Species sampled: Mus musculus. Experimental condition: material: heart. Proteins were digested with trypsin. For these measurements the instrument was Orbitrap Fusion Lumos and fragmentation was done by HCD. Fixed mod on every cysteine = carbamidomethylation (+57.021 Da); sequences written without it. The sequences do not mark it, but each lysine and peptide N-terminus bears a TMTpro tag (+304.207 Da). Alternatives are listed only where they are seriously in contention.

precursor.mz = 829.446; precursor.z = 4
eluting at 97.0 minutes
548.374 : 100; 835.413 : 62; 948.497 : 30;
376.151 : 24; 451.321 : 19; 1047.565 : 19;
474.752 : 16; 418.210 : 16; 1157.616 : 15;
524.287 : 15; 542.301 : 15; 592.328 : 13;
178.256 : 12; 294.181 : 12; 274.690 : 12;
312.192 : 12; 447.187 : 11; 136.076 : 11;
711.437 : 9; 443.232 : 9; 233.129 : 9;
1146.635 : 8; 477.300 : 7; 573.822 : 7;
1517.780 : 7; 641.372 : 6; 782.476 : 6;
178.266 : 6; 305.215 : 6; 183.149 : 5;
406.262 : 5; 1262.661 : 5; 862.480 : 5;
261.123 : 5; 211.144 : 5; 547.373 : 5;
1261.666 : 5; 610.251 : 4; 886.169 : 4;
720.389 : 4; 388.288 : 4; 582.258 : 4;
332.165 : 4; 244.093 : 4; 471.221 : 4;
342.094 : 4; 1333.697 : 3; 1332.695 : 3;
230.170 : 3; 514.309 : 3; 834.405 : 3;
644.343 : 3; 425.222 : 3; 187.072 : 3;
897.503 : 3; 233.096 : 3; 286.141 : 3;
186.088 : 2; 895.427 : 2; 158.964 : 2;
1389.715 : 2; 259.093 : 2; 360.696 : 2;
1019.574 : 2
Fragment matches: y1 (451.321); y2 (548.374); y2++ (274.690); y3 (711.437); y4 (782.476); y5 (897.503); y7 (1157.616); b1 (406.262); b2 (477.300); b3 (592.328); b4 (720.389); b5 (835.413); b6 (948.497); b7 (1047.565); b8 (1146.635); b9 (1261.666); b10 (1332.695); b11 (1389.715); b12 (1517.780); a7 (1019.574); internal PL-CO (183.149); internal GQ (186.088); internal AD (187.072); internal PL (211.144); internal TM (233.096); internal PY-CO (233.129); internal DQ (244.093); internal PY (261.123); internal VDA (286.141); internal PLT-H2O (294.181); internal PLT (312.192); internal TMV (332.165); internal PYD (376.151); internal PLTM (443.232); internal PYDA (447.187); internal PLTMV (542.301); internal PYDAY (610.251); internal PLTMVV (641.372); imm. Y (136.076); cleaved tag (305.215); b9 iso1 (1262.661); b10 iso1 (1333.697)
Candidates, best first:
1. TADQDLVVDAGQPLTMVVPYDAYPK, 99%
Mods: only the fixed ones; Formula: C137[13C]14H238N30[15N]4O46S; Monoisotopic mass: 3313.7401 Da; Cleavages seen: 18 of 24; Protein: Titin (Ttn, A2ASS6); Location: 14793-14817; Species: Mus musculus; Precursor neutral mass: 3313.755 Da